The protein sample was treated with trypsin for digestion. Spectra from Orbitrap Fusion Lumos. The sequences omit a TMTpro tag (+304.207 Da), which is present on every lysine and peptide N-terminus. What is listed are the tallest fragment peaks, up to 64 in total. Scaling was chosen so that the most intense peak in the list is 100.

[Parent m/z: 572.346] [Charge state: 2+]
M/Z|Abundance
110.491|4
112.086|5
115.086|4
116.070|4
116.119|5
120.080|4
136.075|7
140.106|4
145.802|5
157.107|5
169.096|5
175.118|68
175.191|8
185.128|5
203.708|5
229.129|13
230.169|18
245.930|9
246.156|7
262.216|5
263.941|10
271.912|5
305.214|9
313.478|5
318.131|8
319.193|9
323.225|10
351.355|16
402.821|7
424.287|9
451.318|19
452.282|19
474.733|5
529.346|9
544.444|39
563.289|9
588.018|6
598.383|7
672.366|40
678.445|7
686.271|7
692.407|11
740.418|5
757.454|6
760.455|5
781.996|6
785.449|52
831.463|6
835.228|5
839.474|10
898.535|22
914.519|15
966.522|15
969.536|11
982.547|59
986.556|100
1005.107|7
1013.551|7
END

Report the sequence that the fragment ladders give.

Precursor (2+) at m/z 572.346: neutral mass 1142.677 Da.

Starting from water plus a proton (19.018), the y series reads from the C-terminus:
y1 175.118: +156.100 = R
y2 246.156: +71.038 = A
y(n) 529.346: +283.190 = a gap, not read here
y(n) 692.407: +163.061 = Y
Step from the last y ion to MH+: 451.28 = F with the terminal +304.21

b series, reading in from the N-terminus, initial value a proton (1.007):
b1 452.282: +451.275 = F with the terminal +304.21
b3 672.366: +220.084 = a gap that may be G + Y (this step gives no order)
b4 785.449: +113.083 = L/I
b5 898.535: +113.086 = L/I
Remaining mass between the last b ion and MH+ - H2O: 227.14 = a gap that may be A + R, or L/I + N, or Q + V (this step gives no order)

The complement of y 529.346 lies 57.02 from b 672.366: G

Peptide: FYGLLAR | calculated mass: 1142.677 Da. The mass differences alone cannot distinguish L from I.

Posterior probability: 98%
What each peak is: y1 = 175.118 | y2 = 246.156 | y5 = 529.346 | y6 = 692.407 | b1 = 452.282 | b3 = 672.366 | b4 = 785.449 | b5 = 898.535 | y1-H2O = 157.107 | y2-NH3 = 229.129 | a1 = 424.287 | a4 = 757.454 | Imm-R-NH3 = 112.086 | Imm-F = 120.080 | Imm-Y = 136.075 | tag ion = 305.214